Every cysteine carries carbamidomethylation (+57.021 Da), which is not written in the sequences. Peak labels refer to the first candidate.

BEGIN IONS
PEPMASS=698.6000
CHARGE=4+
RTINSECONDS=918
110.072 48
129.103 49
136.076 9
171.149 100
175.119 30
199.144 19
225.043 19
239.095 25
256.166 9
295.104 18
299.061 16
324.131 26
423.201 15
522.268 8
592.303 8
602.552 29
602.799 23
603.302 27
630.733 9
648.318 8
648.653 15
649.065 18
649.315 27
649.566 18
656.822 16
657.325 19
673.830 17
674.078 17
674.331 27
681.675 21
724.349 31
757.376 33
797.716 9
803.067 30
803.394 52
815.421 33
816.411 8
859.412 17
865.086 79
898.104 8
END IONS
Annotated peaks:
- 110.07: imm. H
- 171.15: a2
- 175.12: y1
- 199.14: b2
- 256.17: b3
- 324.13: GEH internal
- 423.20: VGEH internal
- 522.27: b5
- 592.30: y10(2+)
- 648.32: y16(3+)
- 648.65: y16(3+) 13C
- 649.07: y22(4+)
- 649.32: y22(4+) 13C
- 649.57: y22(4+) 13C2
- 656.82: y11(2+)
- 657.33: y11(2+) 13C
- 673.83: y23(4+)
- 674.08: y23(4+) 13C
- 674.33: y23(4+) 13C2
- 724.35: y18(3+)
- 757.38: y19(3+)
- 803.07: y20(3+)
- 803.39: y20(3+) 13C
- 815.42: y7
- 859.41: y14-NH3(2+)
- 865.09: y22(3+)
- 898.10: y23(3+)
Possible peptides:
- VVGEHVEVHARHEERPDEHGFVAR | 0.90
PTMs: none; Formula: C120H183N41O37; Theoretical neutral mass: 2790.3699 Da; Cleavages seen: 11 of 23; Source protein: Heat shock protein beta-6 (HSPB6, O14558); Organism: Homo sapiens; Neutral mass: 2790.371 Da

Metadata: Material from Homo sapiens was analysed. Sample details: material: breast tissue section, tumor-distant; clinical group: breast adenocarcinoma; method: label-free LC-MS/MS, Q Exactive. Digestion enzyme: trypsin. Precursor fragmentation: HCD.